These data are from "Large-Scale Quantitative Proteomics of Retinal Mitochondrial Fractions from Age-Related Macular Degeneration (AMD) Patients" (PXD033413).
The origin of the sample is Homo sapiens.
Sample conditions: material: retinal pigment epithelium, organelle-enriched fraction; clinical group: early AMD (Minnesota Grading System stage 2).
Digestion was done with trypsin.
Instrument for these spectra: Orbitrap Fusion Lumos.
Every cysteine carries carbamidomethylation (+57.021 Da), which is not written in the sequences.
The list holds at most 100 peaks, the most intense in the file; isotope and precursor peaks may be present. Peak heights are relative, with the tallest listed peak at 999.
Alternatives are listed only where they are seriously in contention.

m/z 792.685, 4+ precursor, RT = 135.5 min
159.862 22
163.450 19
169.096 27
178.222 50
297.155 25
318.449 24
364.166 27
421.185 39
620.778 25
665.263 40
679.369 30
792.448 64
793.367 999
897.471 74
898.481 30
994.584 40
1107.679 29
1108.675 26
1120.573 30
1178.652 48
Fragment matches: 897.471 y8, 1178.652 y11, 994.584 b9, 1107.679 b10, 297.155 int(QPA), 898.481 y8 isotope, 1108.675 b10 isotope
Sequence: RIINLGPVMLISEEQPAQPALPIQPEGTR - 60%
Neutral mass: 3166.711 Da